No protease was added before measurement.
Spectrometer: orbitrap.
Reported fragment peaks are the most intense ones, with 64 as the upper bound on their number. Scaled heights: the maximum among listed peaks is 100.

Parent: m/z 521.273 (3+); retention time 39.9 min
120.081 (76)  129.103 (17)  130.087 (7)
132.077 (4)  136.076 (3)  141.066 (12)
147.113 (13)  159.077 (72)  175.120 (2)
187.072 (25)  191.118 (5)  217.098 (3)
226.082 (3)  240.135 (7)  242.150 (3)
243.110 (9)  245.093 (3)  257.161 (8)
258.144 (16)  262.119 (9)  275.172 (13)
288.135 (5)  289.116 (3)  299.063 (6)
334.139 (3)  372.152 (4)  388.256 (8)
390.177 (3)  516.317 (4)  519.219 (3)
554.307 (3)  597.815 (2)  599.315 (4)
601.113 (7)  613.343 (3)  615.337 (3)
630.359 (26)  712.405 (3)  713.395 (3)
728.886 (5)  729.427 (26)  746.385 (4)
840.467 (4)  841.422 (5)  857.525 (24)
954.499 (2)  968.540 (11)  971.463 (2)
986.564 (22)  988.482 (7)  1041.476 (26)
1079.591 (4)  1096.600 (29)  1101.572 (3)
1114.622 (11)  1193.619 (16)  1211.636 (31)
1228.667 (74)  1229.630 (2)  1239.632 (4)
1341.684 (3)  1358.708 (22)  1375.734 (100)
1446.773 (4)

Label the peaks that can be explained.
147.113 y1
275.172 y2
388.256 y3
516.317 y4
630.359 y5
729.427 y6
857.525 y7
986.564 y8
1114.622 y9
1228.667 y10
1375.734 y11
1446.773 y12
187.072 b2
334.139 b3
129.103 y1-H2O
130.087 y1-NH3
257.161 y2-H2O
258.144 y2-NH3
712.405 y6-NH3
1211.636 y10-NH3
1358.708 y11-NH3
159.077 a2
242.150 internal QI
243.110 internal NQ
262.119 internal FN
372.152 internal NQE
390.177 internal FNQ
519.219 internal FNQE
120.081 immonium F

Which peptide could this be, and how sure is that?
DAFNQEKVNQIQK
Certainty: 99%

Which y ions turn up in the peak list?
y1, y2, y3, y4, y5, y6, y7, y8, y9, y10, y11 and y12.

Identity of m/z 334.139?
The peak at m/z 334.139 is assigned to b3, which represents the first 3 residues (DAF), charge 1+.

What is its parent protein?
Bridging integrator 3 (BIN3, Q9NQY0), residues 93 to 105.